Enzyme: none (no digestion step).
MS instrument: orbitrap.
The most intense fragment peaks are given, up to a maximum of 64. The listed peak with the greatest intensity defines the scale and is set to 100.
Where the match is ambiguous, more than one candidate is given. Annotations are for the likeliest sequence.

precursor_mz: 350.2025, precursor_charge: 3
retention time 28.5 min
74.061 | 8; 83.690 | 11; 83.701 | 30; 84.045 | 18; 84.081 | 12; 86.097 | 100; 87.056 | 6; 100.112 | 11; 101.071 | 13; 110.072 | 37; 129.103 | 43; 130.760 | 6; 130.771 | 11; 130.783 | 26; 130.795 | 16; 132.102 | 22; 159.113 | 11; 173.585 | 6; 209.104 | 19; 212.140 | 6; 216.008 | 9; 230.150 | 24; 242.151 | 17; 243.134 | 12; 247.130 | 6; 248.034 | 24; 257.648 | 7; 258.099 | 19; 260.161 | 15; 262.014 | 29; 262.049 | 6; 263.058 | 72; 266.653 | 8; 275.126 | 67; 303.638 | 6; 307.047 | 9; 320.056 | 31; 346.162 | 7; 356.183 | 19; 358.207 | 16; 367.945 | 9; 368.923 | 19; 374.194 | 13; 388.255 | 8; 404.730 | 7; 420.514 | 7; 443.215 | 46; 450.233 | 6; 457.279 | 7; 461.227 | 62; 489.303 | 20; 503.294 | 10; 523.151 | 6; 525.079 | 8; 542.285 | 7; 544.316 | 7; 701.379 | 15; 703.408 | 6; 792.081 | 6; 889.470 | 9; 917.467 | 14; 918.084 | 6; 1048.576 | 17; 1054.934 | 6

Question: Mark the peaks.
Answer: 132.102 [y1 +L] | 260.161 [y2 +Q] | 388.255 [y3 +K] | 489.303 [y4 +T] | 275.126 [b2 +HH] | 374.194 [b3 +V] | 461.227 [b4 +S] | 242.151 [y2-H2O] | 243.134 [y2-NH3] | 356.183 [b3-H2O] | 443.215 [b4-H2O] | 542.285 [b5-H2O] | 247.130 [a2] | 358.207 [int. TKQ] | 457.279 [int. VTKQ] | 74.061 [immonium T] | 84.045 [immonium Q-NH3] | 84.081 [immonium K-NH3] | 86.097 [immonium L/I] | 101.071 [immonium Q] | 110.072 [immonium H]

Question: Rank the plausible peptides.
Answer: HHVSVTKQL (firm, 99%)

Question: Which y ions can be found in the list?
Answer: y1, y2, y3 and y4.

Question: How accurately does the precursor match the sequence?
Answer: The error is +3.0 ppm relative to the theoretical m/z of 350.2015.